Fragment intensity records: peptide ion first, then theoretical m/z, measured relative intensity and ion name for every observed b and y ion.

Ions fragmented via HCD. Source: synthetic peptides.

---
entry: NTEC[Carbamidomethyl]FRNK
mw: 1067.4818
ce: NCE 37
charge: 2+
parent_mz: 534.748
mz_array: [147.113, 216.098, 261.156, 345.140, 362.682, 417.257, 427.203, 477.727, 564.325, 724.356, 808.341, 853.398, 922.384, 954.446]
intensity_array: [22, 31, 12, 3, 16, 17, 9, 24, 36, 100, 4, 85, 6, 15]
assignment: ["y1+", "b2+", "y2+", "b3+", "y5++", "y3+", "y6++", "y7++", "y4+", "y5+", "b6+", "y6+", "b7+", "y7+"]

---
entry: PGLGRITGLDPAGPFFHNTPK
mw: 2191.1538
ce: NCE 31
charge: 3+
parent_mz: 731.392
mz_array: [147.113, 155.081, 244.166, 268.166, 325.187, 345.213, 348.214, 376.724, 433.266, 459.256, 481.288, 490.780, 494.256, 522.767, 539.306, 558.285, 574.825, 596.315, 603.336, 606.812, 664.325, 725.396, 743.383, 752.441, 856.444, 865.525, 890.452, 924.481, 975.005, 980.552, 987.505, 1044.526, 1048.058, 1115.563, 1148.642, 1205.664, 1212.616]
intensity_array: [15, 12, 26, 5, 3, 5, 3, 4, 7, 7, 3, 62, 33, 41, 11, 7, 6, 16, 11, 63, 4, 10, 17, 8, 4, 13, 9, 6, 4, 100, 27, 31, 12, 9, 11, 15, 15]
assignment: ["y1+", "b2+", "y2+", "b3+", "b4+", "y3+", "b7++", "b8++", "b9++", "y4+", "b5+", "b10++", "y8++", "y9++", "b11++", "y10++", "b12++", "y5+", "b13++", "y11++", "y12++", "b15++", "y6+", "b8+", "y16++", "b9+", "y7+", "b18++", "b19++", "b10+", "y8+", "y9+", "y20++", "y10+", "b12+", "b13+", "y11+"]

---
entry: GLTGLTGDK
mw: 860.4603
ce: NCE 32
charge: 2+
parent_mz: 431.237
mz_array: [147.113, 171.113, 262.140, 267.150, 272.160, 319.161, 346.185, 420.209, 442.266, 533.293, 590.314, 691.362]
intensity_array: [16, 37, 13, 2, 13, 34, 3, 62, 1, 24, 66, 100]
assignment: ["y1+", "b2+", "y2+", "y5++", "b3+", "y3+", "y7++", "y4+", "b5+", "y5+", "y6+", "y7+"]

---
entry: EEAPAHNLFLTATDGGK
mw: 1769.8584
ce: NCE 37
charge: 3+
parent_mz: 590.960
mz_array: [147.113, 204.134, 259.092, 261.156, 376.183, 477.230, 548.267, 637.330, 649.315, 721.375, 749.321, 756.894, 762.399, 862.405, 909.468, 1009.474, 1022.552, 1136.595]
intensity_array: [18, 17, 17, 93, 39, 60, 58, 8, 100, 6, 8, 5, 48, 10, 22, 7, 9, 11]
assignment: ["y1+", "y2+", "b2+", "y3+", "y4+", "y5+", "y6+", "y12++", "y7+", "y14++", "b7+", "y15++", "y8+", "b8+", "y9+", "b9+", "y10+", "y11+"]

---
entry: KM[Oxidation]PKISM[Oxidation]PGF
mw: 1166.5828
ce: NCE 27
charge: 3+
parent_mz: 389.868
mz_array: [166.086, 223.108, 276.138, 320.160, 351.204, 424.722, 501.759]
intensity_array: [100, 20, 17, 14, 18, 58, 16]
assignment: ["y1+", "y2+", "b2+", "y3+", "b6++", "b7++", "b9++"]

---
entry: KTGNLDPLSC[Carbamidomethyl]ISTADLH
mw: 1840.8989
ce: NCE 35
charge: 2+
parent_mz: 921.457
mz_array: [156.077, 230.150, 269.161, 287.171, 384.188, 401.214, 420.235, 455.225, 463.751, 502.229, 514.298, 543.766, 556.273, 600.308, 607.298, 629.325, 643.305, 643.824, 726.378, 756.389, 839.462, 857.409, 916.419, 926.494, 1003.451, 1086.525, 1116.535, 1199.609, 1213.588, 1286.641, 1328.615, 1387.689]
intensity_array: [100, 3, 32, 2, 22, 4, 1, 9, 1, 1, 8, 1, 7, 1, 3, 42, 16, 1, 1, 4, 6, 1, 4, 4, 8, 5, 2, 3, 20, 1, 2, 1]
assignment: ["y1+", "b2+", "y2+", "b3+", "y3+", "b4+", "b8++", "y4+", "b9++", "y9++", "b5+", "b10++", "y5+", "b11++", "y11++", "b6+", "y6+", "b12++", "b7+", "y7+", "b8+", "y16++", "y8+", "b9+", "y9+", "b10+", "y10+", "b11+", "y11+", "b12+", "y12+", "b13+"]

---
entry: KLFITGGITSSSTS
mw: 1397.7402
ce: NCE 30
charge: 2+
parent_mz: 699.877
mz_array: [106.050, 207.098, 242.186, 294.130, 381.162, 389.255, 415.760, 466.284, 468.194, 502.339, 509.800, 569.241, 603.386, 660.408, 717.429, 830.513, 897.416, 931.561, 1018.593, 1105.625, 1192.657]
intensity_array: [13, 100, 15, 16, 7, 20, 4, 31, 11, 45, 8, 14, 27, 8, 28, 93, 5, 54, 37, 43, 34]
assignment: ["y1+", "y2+", "b2+", "y3+", "y4+", "b3+", "b8++", "b9++", "y5+", "b4+", "b10++", "y6+", "b5+", "b6+", "b7+", "b8+", "y10+", "b9+", "b10+", "b11+", "b12+"]

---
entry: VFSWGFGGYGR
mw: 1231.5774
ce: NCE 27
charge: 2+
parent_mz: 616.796
mz_array: [175.119, 232.140, 247.144, 328.661, 334.176, 357.172, 395.204, 450.212, 452.225, 493.728, 509.247, 520.255, 567.262, 577.277, 656.315, 713.337, 724.345, 781.367, 838.388, 899.416, 986.448, 1133.516]
intensity_array: [2, 4, 53, 1, 24, 1, 2, 10, 8, 6, 37, 1, 5, 2, 26, 100, 1, 1, 1, 32, 94, 8]
assignment: ["y1+", "y2+", "b2+", "y6++", "b3+", "y7++", "y3+", "y8++", "y4+", "y9++", "y5+", "b4+", "y10++", "b5+", "y6+", "y7+", "b6+", "b7+", "b8+", "y8+", "y9+", "y10+"]

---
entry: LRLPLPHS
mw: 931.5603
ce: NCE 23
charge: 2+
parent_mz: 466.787
mz_array: [240.668, 243.109, 270.192, 297.210, 340.162, 345.737, 383.277, 414.266, 453.246, 480.329, 550.298, 593.413, 663.382, 690.466]
intensity_array: [1, 10, 4, 4, 40, 23, 3, 100, 1, 1, 4, 96, 6, 11]
assignment: ["b4++", "y2+", "b2+", "b5++", "y3+", "b6++", "b3+", "b7++", "y4+", "b4+", "y5+", "b5+", "y6+", "b6+"]

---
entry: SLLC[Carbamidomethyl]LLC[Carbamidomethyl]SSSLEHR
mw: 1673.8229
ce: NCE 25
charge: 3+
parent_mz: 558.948
mz_array: [175.119, 201.123, 312.178, 314.207, 364.688, 408.204, 441.220, 474.238, 488.219, 544.761, 554.305, 587.322, 601.303, 641.337, 681.319, 728.369, 737.861, 794.403, 815.401, 975.431, 1088.515, 1201.599]
intensity_array: [2, 30, 4, 6, 1, 1, 4, 2, 8, 15, 3, 1, 28, 4, 69, 5, 100, 2, 9, 11, 7, 3]
assignment: ["y1+", "b2+", "y2+", "b3+", "y6++", "y7++", "y3+", "b4+", "y8++", "y9++", "y4+", "b5+", "y10++", "y5+", "y11++", "y6+", "y12++", "y13++", "y7+", "y8+", "y9+", "y10+"]